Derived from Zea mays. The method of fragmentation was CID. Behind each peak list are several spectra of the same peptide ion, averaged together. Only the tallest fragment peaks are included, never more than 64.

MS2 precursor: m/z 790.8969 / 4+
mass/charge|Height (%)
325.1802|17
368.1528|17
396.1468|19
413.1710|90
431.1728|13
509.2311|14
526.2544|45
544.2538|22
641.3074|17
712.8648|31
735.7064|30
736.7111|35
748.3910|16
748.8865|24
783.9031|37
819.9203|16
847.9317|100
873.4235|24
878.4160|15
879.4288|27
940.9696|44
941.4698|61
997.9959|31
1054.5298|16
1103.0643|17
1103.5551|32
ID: [+42.0106]-AGNGAIVESDPLNWGAAAAELAGSHLDEVKR
Reliability: 90%
Close rivals: none
Modified residues: acetylation on the N-terminus | Theoretical neutral mass: 3159.5585 Da | Cleavages seen: 10 of 30 | Source protein: Phenylalanine/tyrosine ammonia-lyase (PAL1, Q8VXG7) | Protein's organism: Zea mays | Stretches of unproven order: A1-A5, V7-D10, G15-A16, A19-R31
Peak annotations: int. PLN (325.1802) | b5-17 (396.1468) | b5 (413.1710) | int. VESD (431.1728) | b6-17 (509.2311) | b6 (526.2544) | y13^2+ (712.8648) | y21^3+ (735.7064) | y14^2+ (748.3910) | y14^2+ iso1 (748.8865) | y15^2+ (783.9031) | y17^2+ (847.9317) | y18^2+ (940.9696) | y18^2+ iso1 (941.4698) | y19^2+ (997.9959) | y20^2+ (1054.5298) | y21^2+ (1103.0643) | y21^2+ iso1 (1103.5551)